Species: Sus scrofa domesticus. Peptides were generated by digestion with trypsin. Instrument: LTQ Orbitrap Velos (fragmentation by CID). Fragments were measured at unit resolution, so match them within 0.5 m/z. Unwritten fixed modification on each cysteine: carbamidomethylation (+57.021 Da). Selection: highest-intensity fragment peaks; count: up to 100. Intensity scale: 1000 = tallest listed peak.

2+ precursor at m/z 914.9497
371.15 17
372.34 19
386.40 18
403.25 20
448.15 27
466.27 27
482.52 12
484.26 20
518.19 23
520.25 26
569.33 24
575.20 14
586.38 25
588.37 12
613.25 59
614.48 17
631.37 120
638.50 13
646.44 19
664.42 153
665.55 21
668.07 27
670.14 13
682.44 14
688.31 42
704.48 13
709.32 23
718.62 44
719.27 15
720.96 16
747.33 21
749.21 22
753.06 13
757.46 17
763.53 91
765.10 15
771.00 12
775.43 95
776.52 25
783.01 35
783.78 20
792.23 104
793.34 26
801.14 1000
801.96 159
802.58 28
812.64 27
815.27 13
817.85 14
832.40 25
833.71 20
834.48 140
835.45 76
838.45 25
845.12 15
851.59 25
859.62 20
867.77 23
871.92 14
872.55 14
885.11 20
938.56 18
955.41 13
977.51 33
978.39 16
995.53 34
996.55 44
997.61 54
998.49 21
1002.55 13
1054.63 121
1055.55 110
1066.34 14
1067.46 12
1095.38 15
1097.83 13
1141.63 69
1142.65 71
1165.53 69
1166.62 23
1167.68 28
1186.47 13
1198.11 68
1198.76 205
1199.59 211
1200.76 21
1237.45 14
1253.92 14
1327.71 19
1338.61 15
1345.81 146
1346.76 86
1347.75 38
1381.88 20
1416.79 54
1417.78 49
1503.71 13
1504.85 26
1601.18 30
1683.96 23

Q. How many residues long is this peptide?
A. A total of 18 residues.

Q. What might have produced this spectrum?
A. LDPSAFGSGYAVSETTVK
ID confidence: confident

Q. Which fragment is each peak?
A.
466.27: b5-H2O
484.26: b5
631.37: b6
664.42: y6
665.55: y6 isotope
688.31: b7
747.33: a8
763.53: y7
775.43: b8
776.52: b8 isotope
792.23: y16-H2O++
801.14: y16++
832.40: b9
834.48: y8
835.45: y8 isotope
977.51: b10-H2O
978.39: b10-H2O isotope
995.53: b10
997.61: y9
998.49: y9 isotope
1054.63: y10
1141.63: y11
1165.53: b12
1166.62: b12 isotope
1198.76: y12
1345.81: y13
1346.76: y13 isotope
1416.79: y14
1417.78: y14 isotope

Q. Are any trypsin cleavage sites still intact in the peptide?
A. No, none.